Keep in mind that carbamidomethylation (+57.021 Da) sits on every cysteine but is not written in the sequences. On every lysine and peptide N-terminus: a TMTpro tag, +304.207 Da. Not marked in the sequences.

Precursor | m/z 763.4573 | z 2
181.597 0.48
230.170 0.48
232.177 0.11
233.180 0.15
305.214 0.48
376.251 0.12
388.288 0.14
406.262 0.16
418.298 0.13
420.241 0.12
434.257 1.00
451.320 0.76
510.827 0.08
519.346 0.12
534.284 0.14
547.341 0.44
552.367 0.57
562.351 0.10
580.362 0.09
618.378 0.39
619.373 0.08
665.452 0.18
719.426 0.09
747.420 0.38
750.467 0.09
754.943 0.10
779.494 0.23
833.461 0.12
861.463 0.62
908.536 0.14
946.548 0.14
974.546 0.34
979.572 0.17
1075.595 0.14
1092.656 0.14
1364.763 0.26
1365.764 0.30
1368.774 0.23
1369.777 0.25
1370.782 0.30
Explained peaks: 451.320 -> y1, 552.367 -> y2, 665.452 -> y3, 779.494 -> y4, 908.536 -> y5, 979.572 -> y6, 1092.656 -> y7, 434.257 -> b1, 547.341 -> b2, 618.378 -> b3, 747.420 -> b4, 861.463 -> b5, 974.546 -> b6, 1075.595 -> b7, 406.262 -> a1, 519.346 -> a2, 719.426 -> a4, 946.548 -> a6, 754.943 -> p-NH3^2+, 305.214 -> cleaved tag
Plausible peptides:
* EIAENITK	firm, 99%
Mass error: -0.5 ppm
Source protein: Arginine--tRNA ligase, cytoplasmic (Rars1, Q9D0I9)
Protein positions: 136-143
Protein's organism: Mus musculus
Neutral mass: 1524.900 Da
Order not shown by the fragments: none

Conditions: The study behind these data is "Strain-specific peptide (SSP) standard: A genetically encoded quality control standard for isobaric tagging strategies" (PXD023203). The sample originates from Mus musculus. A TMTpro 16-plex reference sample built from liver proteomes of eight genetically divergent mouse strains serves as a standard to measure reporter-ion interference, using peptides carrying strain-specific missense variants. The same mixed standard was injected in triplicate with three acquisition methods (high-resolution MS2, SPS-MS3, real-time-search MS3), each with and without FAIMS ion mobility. Sample details: material: liver; mixed channels: liver from 8 mouse strains (129S1/SvImJ, A/J, C57BL/6J, CAST/EiJ, NOD/ShiLtJ, NZO/HlLtJ, PWK/PhJ, WSB/EiJ). Digestion enzyme: trypsin. Acquisition details: instrument Orbitrap Eclipse, fragmentation HCD.